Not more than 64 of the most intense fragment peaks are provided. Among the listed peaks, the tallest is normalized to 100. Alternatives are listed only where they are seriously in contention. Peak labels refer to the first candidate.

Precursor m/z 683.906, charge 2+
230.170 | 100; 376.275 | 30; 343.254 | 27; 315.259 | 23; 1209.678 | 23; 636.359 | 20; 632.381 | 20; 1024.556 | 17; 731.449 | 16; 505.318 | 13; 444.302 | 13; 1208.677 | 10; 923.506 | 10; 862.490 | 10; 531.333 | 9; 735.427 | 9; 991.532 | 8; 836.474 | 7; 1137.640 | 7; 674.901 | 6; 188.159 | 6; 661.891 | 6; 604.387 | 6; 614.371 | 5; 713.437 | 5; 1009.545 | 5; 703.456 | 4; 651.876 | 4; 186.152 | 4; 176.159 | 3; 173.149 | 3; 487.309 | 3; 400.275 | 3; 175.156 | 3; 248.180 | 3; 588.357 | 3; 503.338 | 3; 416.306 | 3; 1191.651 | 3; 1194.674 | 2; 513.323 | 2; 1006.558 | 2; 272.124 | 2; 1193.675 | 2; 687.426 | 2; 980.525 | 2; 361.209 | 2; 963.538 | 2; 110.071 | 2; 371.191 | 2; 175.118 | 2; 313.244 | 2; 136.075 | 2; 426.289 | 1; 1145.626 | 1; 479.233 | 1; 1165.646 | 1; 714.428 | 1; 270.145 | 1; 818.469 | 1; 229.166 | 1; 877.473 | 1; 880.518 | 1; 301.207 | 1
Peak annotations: 376.275 [y_1], 505.318 [y_2], 636.359 [y_3], 735.427 [y_4], 836.474 [y_5], 923.506 [y_6], 1024.556 [y_7], 343.254 [b_1], 444.302 [b_2], 531.333 [b_3], 632.381 [b_4], 731.449 [b_5], 862.490 [b_6], 991.532 [b_7], 487.309 [y_2-H2O], 818.469 [y_5-H2O], 426.289 [b_2-H2O], 513.323 [b_3-H2O], 614.371 [b_4-H2O], 713.437 [b_5-H2O], 315.259 [a_1], 416.306 [a_2], 503.338 [a_3], 604.387 [a_4], 703.456 [a_5], 963.538 [a_7], 674.901 [parent-H2O^2], 230.170 [whole tag]
Best hit: (tmt)-LTSTVMEK(tmt) (99%)
PTMs: a TMT 6/10/11-plex tag on the N-terminus and a TMT 6/10/11-plex tag on K8
Formula: C54[13C]8H109N11[15N]2O18S
Explained intensity: 76%
Source protein: Cell division cycle protein 16 homolog (Cdc16, Q8R349)
Protein positions: 253-260
Species: Mus musculus
Measured neutral mass: 1365.797 Da
Order not shown by the fragments: none

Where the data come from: Species listed for the study: Homo sapiens and Mus musculus. Conditions of this sample: method: TMT isobaric labelling, high pH reversed-phase fractionation, nanoLC-MS/MS DDA; fraction: fraction 3. Digestion protease: trypsin. Peptides were fragmented with HCD.